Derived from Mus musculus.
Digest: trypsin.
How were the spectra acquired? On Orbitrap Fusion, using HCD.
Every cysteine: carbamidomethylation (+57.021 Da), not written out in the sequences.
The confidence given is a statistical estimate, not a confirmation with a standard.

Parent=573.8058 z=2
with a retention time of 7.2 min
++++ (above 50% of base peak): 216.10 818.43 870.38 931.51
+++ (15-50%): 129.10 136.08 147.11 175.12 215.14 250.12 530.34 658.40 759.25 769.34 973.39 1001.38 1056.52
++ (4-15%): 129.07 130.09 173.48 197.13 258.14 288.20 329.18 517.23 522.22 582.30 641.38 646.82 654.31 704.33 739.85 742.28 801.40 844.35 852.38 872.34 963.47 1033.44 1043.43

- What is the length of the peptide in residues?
  8 residues long.

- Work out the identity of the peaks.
  - 175.12: y1
- 288.20: y2
- 530.34: y3
- 658.40: y4
- 818.43: y5
- 931.51: y6
- 216.10: b2
- 329.18: b3
- 641.38: y4-NH3
- 801.40: y5-NH3

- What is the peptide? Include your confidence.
  TNLCQK(gg)IR
ID confidence: 99%

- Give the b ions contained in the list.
  b2 and b3.

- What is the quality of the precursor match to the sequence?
  Theory gives m/z 573.8060; the error is then -0.4 ppm.

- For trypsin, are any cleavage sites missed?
  No.